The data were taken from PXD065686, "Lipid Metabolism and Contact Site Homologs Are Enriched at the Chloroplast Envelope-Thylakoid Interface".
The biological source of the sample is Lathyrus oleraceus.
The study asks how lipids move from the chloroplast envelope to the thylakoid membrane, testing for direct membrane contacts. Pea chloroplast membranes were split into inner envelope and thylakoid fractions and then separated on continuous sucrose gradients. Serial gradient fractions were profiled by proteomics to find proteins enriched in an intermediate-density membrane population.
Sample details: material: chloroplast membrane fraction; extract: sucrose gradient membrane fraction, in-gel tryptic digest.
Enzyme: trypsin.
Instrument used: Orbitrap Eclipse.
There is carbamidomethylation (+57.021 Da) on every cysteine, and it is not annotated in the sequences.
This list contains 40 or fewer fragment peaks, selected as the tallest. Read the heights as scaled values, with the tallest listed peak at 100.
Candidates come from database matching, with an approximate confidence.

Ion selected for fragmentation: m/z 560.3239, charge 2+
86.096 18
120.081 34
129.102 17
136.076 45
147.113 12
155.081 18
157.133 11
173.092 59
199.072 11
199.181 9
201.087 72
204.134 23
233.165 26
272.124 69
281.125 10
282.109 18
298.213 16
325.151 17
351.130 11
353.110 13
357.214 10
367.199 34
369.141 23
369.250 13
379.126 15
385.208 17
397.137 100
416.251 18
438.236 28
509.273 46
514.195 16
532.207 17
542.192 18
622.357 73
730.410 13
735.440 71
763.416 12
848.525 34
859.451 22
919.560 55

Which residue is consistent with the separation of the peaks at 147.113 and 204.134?
The peaks are 57.021 apart, matching glycine (G) with residue mass 57.021.

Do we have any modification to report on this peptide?
The answer is no.

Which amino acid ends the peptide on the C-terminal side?
Residue: lysine (K).

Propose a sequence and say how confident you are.
  AEALLIAAYGK (0.99)

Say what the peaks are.
y6 622.357, b2 201.087, y7 735.440, b3 272.124, a2 173.092, y9 919.560, y5 509.273, imm(Y) 136.076, y8 848.525, y3 367.199, y4 438.236, y2 204.134, imm(L/I) 86.096, y8-NH3^2+ 416.251, y1-H2O 129.102, b4 385.208, internal-ALL 298.213, internal-LIAA 369.250, y1 147.113, a4 357.214